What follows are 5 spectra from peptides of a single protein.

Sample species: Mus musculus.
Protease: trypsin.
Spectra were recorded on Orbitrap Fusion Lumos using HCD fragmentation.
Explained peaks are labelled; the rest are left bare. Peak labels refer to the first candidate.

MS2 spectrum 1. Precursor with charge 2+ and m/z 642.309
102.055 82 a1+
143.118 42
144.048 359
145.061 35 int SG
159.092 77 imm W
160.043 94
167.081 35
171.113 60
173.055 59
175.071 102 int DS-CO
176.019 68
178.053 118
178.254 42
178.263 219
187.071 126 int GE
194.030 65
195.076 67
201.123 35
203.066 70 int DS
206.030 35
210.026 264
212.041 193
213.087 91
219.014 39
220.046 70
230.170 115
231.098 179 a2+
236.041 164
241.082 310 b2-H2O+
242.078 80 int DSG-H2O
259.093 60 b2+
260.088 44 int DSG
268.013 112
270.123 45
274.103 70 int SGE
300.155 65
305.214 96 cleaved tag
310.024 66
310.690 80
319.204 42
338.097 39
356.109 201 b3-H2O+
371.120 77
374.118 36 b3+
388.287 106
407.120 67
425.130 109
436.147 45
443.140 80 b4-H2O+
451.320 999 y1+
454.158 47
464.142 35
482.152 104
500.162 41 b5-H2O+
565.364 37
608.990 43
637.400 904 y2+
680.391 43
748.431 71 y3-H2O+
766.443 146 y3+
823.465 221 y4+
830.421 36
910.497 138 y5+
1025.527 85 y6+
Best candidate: EEDSGEWK[TMTpro]
Match confidence: 0.99

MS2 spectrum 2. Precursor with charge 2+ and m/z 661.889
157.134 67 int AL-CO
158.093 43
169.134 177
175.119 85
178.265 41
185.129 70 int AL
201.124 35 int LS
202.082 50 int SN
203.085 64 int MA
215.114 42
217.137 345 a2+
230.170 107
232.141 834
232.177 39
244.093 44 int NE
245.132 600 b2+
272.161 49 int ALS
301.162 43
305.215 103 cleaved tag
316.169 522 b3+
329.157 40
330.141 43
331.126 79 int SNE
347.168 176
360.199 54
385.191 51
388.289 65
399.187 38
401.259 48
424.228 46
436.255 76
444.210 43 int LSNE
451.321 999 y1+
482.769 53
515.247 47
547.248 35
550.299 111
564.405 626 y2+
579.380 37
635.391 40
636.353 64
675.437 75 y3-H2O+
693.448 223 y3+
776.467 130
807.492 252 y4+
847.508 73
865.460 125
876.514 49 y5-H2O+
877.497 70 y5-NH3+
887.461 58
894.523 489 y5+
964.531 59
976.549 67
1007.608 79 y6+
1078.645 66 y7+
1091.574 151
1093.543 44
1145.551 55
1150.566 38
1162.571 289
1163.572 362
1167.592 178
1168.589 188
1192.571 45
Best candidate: LMALSNEIK[TMTpro]
Match confidence: 0.99

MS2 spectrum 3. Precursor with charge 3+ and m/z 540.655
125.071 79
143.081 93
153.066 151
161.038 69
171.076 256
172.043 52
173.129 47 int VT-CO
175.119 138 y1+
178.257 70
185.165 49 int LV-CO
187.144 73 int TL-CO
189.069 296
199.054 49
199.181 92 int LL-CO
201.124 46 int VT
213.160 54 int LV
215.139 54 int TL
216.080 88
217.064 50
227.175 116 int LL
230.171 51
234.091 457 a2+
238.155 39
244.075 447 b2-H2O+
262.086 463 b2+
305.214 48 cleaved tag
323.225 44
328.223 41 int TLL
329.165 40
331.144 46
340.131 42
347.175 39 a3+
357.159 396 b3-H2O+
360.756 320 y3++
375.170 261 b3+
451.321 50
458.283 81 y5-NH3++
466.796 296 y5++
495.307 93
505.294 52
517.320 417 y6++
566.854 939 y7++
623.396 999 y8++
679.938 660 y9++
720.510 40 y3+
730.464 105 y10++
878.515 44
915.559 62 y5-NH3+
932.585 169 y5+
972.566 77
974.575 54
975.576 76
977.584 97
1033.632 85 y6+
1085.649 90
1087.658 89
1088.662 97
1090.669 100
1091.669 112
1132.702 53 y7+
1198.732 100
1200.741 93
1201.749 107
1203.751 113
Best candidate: C[Carbamidomethyl]TLLVTPDLK[TMTpro]R
Match confidence: 0.99

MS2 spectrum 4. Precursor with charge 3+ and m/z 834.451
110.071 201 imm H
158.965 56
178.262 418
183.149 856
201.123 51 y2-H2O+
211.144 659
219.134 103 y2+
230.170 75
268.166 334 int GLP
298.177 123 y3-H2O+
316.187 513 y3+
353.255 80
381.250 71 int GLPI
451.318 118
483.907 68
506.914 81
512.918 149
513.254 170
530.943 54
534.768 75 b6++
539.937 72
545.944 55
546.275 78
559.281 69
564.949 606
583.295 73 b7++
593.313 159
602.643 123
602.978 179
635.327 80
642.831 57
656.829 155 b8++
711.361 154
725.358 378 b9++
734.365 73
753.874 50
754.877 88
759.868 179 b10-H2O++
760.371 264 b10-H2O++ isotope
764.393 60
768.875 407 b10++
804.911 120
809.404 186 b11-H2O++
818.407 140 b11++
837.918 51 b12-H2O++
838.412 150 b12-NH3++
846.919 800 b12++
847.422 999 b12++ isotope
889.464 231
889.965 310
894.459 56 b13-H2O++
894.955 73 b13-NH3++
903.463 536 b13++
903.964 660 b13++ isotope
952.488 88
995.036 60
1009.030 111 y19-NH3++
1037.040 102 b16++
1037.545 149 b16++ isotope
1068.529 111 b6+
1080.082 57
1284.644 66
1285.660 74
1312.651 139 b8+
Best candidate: [TMTpro]-YRGEEEPFHSVGLPIGLPLS
Match confidence: 0.99

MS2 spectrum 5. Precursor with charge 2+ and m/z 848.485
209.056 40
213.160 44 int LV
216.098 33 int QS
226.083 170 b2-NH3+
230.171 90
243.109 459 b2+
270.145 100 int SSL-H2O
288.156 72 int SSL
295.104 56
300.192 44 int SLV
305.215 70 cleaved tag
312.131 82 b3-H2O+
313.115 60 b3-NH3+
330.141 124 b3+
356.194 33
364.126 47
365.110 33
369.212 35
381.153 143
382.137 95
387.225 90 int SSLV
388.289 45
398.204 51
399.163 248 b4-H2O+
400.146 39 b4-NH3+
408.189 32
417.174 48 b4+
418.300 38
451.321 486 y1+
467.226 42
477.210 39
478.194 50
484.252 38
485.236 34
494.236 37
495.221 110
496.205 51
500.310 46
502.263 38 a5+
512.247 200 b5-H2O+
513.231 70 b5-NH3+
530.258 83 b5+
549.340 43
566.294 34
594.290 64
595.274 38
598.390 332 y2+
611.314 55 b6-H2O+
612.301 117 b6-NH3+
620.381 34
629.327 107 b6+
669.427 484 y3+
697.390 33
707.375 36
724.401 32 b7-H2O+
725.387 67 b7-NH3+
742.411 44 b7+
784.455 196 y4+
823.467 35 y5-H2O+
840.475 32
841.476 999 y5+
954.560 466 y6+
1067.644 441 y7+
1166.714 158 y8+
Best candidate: NQSSLVLIGDAFK[TMTpro]
Match confidence: 0.99

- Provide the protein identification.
  Myomesin 2 (Myom2, Q14BI5).

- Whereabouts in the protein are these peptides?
  YRGEEEPFHSVGLPIGLPLS (249-268), CTLLVTPDLKR (299-309), EEDSGEWK (853-860), LMALSNEIK (1004-1012), NQSSLVLIGDAFK (1099-1111).

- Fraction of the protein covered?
  A total of 61 of 1463 residues (4%).